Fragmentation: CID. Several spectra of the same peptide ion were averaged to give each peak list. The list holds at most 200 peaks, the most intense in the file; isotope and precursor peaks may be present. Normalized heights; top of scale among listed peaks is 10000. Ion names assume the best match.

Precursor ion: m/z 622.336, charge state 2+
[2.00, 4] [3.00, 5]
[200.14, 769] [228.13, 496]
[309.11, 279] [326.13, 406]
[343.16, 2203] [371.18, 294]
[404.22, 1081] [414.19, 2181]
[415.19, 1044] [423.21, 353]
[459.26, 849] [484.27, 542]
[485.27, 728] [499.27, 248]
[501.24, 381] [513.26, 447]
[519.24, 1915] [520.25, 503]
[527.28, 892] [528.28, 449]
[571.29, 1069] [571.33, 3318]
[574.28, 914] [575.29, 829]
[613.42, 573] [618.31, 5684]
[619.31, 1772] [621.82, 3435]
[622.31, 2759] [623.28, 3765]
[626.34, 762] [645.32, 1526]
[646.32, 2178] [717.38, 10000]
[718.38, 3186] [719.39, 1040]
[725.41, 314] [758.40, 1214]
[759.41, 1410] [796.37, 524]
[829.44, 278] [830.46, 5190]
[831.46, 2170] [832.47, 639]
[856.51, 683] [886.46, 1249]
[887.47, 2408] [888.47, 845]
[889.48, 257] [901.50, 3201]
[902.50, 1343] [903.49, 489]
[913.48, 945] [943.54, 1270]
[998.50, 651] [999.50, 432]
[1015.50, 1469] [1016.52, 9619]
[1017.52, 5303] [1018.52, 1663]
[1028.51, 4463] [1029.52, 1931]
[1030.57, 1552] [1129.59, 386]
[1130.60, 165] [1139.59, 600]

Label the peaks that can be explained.
200.14 → a_2
228.13 → b_2
326.13 → b_3-NH3
343.16 → b_3
404.22 → y_4
414.19 → b_4
415.19 → b_4 isotope
499.27 → a_5
501.24 → y_5-H2O
519.24 → y_5
520.25 → y_5 isotope
527.28 → b_5
528.28 → b_5 isotope
618.31 → y_6
619.31 → y_6 isotope
626.34 → b_6
717.38 → y_7
718.38 → y_7 isotope
719.39 → y_7 2nd isotope
725.41 → b_7
830.46 → y_8
831.46 → y_8 isotope
832.47 → y_8 2nd isotope
901.50 → y_9
902.50 → y_9 isotope
903.49 → y_9 2nd isotope
1016.52 → y_10
1017.52 → y_10 isotope
1018.52 → y_10 2nd isotope

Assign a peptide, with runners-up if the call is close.
NIDAIVVDTAGR
Estimated confidence: 99%
Runners-up: none close

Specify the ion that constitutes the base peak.
The peak at m/z 717.38 comes from y_7, that is, the last 7 residues (VVDTAGR), charge 1+.

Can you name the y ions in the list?
y4, y5, y6, y7, y8, y9 and y10.